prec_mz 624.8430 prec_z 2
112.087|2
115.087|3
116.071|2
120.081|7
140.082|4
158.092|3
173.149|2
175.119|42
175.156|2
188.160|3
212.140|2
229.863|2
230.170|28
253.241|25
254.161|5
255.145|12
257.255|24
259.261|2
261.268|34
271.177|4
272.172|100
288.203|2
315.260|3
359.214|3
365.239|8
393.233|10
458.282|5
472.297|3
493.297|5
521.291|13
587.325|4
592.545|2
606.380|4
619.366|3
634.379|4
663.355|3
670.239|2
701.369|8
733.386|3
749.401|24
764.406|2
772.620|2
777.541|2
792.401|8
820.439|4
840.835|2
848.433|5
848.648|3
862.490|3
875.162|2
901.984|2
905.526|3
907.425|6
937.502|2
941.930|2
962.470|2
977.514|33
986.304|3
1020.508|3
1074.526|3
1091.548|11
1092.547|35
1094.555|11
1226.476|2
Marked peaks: 175.119 y(1), 272.172 y(2), 393.233 b(1), 521.291 b(2), 634.379 b(3), 749.401 b(4), 862.490 b(5), 977.514 b(6), 158.092 y(1)-NH3, 254.161 y(2)-H2O, 255.145 y(2)-NH3, 365.239 a(1), 493.297 a(2), 606.380 a(3), 112.087 R-NH3 immonium, 230.170 intact tag
Putative peptide: (tmt)-YQIDLDPR - 0.99
Precursor error: +0.1 ppm
Explained intensity: 52%

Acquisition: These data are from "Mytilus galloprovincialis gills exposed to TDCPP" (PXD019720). Taxon: Mytilus galloprovincialis. Sample conditions: run type: fraction series; material: gills; mixed conditions: control, solvent control (acetone) and TDCPP 10 µg/L at 7 and 28 days; extract: high pH reversed-phase peptide fraction; fraction: fraction 3. Proteolytic enzyme: trypsin. For these measurements the instrument was LTQ Orbitrap Elite.